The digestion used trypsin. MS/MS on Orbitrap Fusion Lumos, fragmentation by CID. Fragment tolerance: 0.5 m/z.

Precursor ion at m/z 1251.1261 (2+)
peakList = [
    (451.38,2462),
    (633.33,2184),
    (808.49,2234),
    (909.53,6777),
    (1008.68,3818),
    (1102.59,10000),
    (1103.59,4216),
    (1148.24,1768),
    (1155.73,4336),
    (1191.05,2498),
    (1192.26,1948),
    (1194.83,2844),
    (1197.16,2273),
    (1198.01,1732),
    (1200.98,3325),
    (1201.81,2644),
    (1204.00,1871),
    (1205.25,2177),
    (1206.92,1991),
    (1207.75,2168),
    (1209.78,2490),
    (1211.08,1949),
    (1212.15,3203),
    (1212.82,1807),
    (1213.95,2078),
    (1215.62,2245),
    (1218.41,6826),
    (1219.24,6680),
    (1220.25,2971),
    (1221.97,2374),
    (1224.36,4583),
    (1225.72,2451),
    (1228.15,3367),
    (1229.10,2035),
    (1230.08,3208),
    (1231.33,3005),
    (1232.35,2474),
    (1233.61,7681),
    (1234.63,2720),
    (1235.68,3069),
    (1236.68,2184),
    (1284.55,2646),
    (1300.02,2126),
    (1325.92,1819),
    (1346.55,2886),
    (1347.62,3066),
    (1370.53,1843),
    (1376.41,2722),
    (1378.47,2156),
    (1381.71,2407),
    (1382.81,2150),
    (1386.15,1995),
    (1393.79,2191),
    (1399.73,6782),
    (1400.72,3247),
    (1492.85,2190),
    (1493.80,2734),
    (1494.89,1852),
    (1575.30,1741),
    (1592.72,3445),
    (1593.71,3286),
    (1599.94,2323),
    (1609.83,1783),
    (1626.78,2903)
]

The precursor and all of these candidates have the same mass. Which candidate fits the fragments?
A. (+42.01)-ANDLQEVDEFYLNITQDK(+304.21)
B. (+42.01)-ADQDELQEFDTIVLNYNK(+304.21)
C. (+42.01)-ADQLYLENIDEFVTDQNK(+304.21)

The peptide is (+42.01)-ADQLYLENIDEFVTDQNK(+304.21) (C). The b and y ions that match come to 5 for A, 3 for B and 14 for C.

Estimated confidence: 90%
Interpreted peaks: y1 +K(+304.21) = 451.38 | y4 +DQN = 808.49 | y5 +T = 909.53 | y6 +V = 1008.68 | y7 +F = 1155.73 | y8 +E = 1284.55 | y9 +D = 1399.73 | y11 +NI = 1626.78 | y17 2+ = 1194.83 | b5 = 633.33 | b9 = 1102.59 | b11 +DE = 1346.55 | b12 +F = 1493.80 | b13 +V = 1592.72 | y9-H2O = 1381.71 | y11-NH3 = 1609.83 | b9 isotope = 1103.59 | y9-H2O isotope = 1382.81 | y9 isotope = 1400.72 | b12 isotope = 1494.89 | b13 isotope = 1593.71